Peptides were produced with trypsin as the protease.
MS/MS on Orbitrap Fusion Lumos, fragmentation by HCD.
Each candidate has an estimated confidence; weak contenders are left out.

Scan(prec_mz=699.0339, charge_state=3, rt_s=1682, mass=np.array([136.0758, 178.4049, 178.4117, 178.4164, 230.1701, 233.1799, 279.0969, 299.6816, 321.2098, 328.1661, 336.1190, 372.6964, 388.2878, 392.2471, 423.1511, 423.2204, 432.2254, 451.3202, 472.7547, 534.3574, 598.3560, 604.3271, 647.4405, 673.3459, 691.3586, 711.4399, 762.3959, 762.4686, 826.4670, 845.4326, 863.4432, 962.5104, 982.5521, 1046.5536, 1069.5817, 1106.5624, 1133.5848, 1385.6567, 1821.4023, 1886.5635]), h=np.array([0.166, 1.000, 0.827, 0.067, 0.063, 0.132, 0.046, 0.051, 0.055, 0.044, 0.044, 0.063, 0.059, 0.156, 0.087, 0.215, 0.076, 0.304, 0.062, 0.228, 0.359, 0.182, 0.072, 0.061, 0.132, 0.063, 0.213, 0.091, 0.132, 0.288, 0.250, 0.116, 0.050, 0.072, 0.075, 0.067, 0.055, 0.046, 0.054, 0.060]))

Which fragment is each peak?
136.0758 → imm Y
279.0969 → int(YD)
299.6816 → y_2++
336.1190 → int(GYD)
392.2471 → b_1
423.1511 → int(SGYD)
451.3202 → y_1
534.3574 → y_2-CH4SO
598.3560 → y_2
604.3271 → b_3
647.4405 → y_3-CH4SO
673.3459 → b_4-H2O
691.3586 → b_4
711.4399 → y_3
762.3959 → b_5
762.4686 → y_4-CH4SO
826.4670 → y_4
845.4326 → b_6-H2O
863.4432 → b_6
962.5104 → b_7
982.5521 → y_6-CH4SO
1046.5536 → y_6
1069.5817 → y_7-CH4SO
1106.5624 → b_9
1133.5848 → y_7

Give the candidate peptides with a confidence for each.
* [TMTpro]-SPDSATVSGYDIM[Oxidation]K[TMTpro] (99%)

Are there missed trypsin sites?
There are none.